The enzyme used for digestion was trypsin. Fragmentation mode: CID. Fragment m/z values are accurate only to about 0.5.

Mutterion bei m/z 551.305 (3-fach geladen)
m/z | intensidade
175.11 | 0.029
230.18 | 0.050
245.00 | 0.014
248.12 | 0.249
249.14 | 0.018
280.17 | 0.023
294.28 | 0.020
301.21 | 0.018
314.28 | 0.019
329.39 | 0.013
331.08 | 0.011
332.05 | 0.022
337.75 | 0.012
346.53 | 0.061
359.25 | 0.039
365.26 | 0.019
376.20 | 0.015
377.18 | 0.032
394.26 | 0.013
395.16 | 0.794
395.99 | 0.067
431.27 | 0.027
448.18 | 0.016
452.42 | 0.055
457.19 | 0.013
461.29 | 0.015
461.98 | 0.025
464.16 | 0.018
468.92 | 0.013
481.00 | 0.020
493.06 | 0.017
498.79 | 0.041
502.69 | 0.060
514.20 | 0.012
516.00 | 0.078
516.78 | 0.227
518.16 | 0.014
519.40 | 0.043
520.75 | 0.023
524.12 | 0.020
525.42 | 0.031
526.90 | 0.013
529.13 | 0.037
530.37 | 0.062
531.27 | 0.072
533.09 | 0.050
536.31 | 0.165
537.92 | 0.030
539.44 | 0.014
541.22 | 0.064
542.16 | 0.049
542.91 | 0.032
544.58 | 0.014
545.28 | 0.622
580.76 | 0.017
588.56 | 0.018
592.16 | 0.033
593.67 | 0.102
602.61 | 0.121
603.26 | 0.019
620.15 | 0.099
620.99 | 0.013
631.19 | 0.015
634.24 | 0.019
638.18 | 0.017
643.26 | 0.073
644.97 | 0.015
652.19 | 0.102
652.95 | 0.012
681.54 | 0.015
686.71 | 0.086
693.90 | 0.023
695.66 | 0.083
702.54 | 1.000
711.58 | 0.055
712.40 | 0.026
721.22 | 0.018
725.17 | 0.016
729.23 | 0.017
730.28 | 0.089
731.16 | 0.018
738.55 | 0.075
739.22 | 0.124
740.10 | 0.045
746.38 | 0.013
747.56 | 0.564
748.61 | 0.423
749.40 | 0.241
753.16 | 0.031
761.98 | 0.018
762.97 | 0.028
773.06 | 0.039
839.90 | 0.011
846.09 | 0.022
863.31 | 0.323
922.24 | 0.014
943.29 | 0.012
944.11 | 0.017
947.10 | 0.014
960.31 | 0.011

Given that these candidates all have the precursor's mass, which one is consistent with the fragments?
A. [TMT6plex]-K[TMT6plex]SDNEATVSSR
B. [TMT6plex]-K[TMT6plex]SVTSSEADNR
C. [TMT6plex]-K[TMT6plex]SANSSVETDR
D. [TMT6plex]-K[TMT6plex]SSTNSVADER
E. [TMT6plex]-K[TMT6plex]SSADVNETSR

Select A ([TMT6plex]-K[TMT6plex]SDNEATVSSR).

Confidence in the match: 99%
Ions assigned:
ion	m/z
b3(2+)	395.16
precursor-H2O(3+)	545.28
y8	863.31
b5(2+)	516.78
b10(2+)	739.22
b7(2+)	602.61
b7-H2O(2+)	593.67
b8(2+)	652.19
y6	620.15
b10-H2O(2+)	730.28
b9-H2O(2+)	686.71
b9(2+)	695.66
y3-NH3	332.05
y6 iso1	620.99